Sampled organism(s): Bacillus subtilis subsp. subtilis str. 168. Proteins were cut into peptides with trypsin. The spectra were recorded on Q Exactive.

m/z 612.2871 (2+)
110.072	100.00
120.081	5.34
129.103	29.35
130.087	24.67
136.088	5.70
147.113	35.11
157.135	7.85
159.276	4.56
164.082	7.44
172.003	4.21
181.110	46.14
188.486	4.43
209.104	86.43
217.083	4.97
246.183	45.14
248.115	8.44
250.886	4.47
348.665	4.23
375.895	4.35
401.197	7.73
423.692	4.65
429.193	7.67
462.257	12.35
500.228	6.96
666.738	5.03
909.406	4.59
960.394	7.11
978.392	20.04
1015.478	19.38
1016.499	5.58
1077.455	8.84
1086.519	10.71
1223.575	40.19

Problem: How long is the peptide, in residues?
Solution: It has 11 residues.

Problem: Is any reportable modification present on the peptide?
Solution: No reportable modification.

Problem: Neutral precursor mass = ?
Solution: Result 1222.560 Da; calc: (m/z − 1.00728) × 2.

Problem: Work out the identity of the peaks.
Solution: 147.113 y1 +K, 246.183 y2 +V, 462.257 y4 +TD, 1015.478 y9, 1086.519 y10 +A, 209.104 b2 +HA, 429.193 b4 +GY, 500.228 b5 +A, 978.392 b9, 1077.455 b10 +V, 129.103 y1-18, 130.087 y1-17, 248.115 b3-18, 960.394 b9-18, 181.110 a2, 401.197 a4, 1223.575 parent, 217.083 internal DT, 110.072 imm(H), 120.081 imm(F)

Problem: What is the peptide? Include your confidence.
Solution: HAGYAFDTDVK
Confidence in the match: near certain
Next best: nothing close

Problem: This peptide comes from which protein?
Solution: CTP synthase (pyrG, P13242), residues 315 to 325.

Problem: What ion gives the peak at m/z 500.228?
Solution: m/z 500.228: b5, the first 5 residues (HAGYA), charge 1+.

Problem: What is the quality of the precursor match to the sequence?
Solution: The error is -1.8 ppm, given a calculated m/z of 612.2882.